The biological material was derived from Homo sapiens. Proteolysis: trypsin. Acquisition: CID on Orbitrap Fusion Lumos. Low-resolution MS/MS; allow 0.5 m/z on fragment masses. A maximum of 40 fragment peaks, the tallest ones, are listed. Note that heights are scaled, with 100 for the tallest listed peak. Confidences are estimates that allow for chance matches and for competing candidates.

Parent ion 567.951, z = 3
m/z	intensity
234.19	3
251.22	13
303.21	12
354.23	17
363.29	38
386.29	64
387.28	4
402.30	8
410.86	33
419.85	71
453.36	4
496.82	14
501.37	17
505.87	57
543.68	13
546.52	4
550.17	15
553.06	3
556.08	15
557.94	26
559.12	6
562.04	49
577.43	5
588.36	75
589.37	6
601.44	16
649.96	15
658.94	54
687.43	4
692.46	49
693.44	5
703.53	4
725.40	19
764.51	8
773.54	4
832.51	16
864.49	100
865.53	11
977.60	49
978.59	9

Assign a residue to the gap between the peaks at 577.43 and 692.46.
Observed difference: 115.03. Matching residue: aspartate (D). Residue mass: 115.03.

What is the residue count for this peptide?
Number of residues: 14.

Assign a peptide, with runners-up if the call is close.
#1 (tmt)-YLADGDLHSDGPGR: 99%

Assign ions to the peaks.
  386.29 y4
  501.37 y5 +D
  251.22 y5(2+)
  588.36 y6 +S
  725.40 y7 +H
  363.29 y7(2+)
  419.85 y8(2+) +L
  505.87 y10(2+) +GD
  577.43 b3 +(tmt)-YLA
  692.46 b4 +D
  864.49 b6 +GD
  977.60 b7 +L
  557.94 b8(2+) +H
  601.44 b9(2+) +S
  658.94 b10(2+) +D
  687.43 b11(2+) +G
  764.51 b13(2+) +PG
  354.23 y7-18(2+)
  496.82 y10-18(2+)
  649.96 b10-18(2+)
  562.04 prec-18(3+)
  387.28 y4 M+1
  589.37 y6 M+1
  693.44 b4 M+1
  865.53 b6 M+1
  978.59 b7 M+1

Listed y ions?
y4, y5, y6, y7, y8 and y10.